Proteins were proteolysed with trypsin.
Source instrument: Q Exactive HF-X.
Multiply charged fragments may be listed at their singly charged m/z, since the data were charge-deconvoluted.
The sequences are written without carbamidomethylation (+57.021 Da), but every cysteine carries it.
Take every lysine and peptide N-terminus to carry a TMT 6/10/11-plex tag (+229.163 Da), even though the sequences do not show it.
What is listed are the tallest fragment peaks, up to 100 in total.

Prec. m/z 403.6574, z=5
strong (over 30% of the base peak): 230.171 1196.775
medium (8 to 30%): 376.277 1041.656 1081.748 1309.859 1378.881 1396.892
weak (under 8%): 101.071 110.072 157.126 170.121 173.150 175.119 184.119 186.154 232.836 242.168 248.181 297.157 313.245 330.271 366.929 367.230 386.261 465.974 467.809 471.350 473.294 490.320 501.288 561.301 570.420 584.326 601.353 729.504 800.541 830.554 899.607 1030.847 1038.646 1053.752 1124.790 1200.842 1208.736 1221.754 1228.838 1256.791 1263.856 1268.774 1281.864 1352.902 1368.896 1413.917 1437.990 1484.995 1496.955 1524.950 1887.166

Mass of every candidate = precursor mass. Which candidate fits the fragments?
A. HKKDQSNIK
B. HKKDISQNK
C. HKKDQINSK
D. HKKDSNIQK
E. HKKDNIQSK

B fits best. Matches among the b and y ions: 6 for A, 10 for B, 6 for C, 6 for D and 6 for E.

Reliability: 99%
Identified fragments:
* 1196.775 = b4
* 230.171 = tag ion
* 376.277 = y1
* 1378.881 = b6-H2O
* 1396.892 = b6
* 1309.859 = b5
* 1081.748 = b3
* 110.072 = imm. H
* 490.320 = y2
* 1368.896 = a6
* 184.119 = b1 2+
* 1496.955 = a7
* 473.294 = y2-NH3
* 1281.864 = a5
* 1053.752 = a3
* 1524.950 = b7
* 601.353 = y3-NH3
* 101.071 = imm. Q
* 367.230 = b1
* 242.168 = b2 3+
* 830.554 = int KKD